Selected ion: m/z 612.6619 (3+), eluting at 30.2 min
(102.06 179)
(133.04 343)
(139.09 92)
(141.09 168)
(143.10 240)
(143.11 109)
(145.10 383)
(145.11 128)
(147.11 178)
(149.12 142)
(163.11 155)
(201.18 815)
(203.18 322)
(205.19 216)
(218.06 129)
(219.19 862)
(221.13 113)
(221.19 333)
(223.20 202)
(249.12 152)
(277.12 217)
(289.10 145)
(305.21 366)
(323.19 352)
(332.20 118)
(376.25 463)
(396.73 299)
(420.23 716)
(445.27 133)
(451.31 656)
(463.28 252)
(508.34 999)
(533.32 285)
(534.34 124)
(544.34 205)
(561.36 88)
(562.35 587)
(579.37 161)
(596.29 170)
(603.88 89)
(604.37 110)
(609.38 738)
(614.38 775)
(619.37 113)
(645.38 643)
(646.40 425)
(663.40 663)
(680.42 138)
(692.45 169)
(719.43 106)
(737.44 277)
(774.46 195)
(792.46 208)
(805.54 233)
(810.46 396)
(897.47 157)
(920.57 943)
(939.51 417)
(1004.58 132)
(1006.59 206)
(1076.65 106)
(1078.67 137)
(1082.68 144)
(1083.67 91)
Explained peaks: y1 at 451.31, y2 at 508.34, y3 at 609.38, y4 at 680.42, y5 at 737.44, y6 at 897.47, b1 at 376.25, b2 at 463.28, b3 at 562.35, b4 at 663.40, b5 at 810.46, b6 at 939.51, y4-17^2 at 332.20, y5-18 at 719.43, b2-18 at 445.27, b3-18 at 544.34, b4-18 at 645.38, b5-18 at 792.46, int C(cam)GA at 289.10, imm(E) at 102.06, imm(C(cam)) at 133.04
Likeliest peptide: (itraq8)-ASVTFEC(cam)GATGK(itraq8)
ID confidence: 99%
Mods: an iTRAQ 8-plex tag on the N-terminus, carbamidomethylation on C7 and an iTRAQ 8-plex tag on K12
Elemental formula: C65[13C]14H130N20[15N]2O25S
Calculated mass: 1834.9709 Da
Error: -3.8 ppm
Share of listed intensity explained: 41%
Bonds covered: 11 of 11

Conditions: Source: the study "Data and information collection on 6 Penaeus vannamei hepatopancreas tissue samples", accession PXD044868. Organism(s): Penaeus vannamei. Recorded for this sample: material: hepatopancreas; treatment: white spot syndrome virus infection; time: 12 h post infection. The protease here was trypsin. The experiment used Q Exactive HF as its mass spectrometer.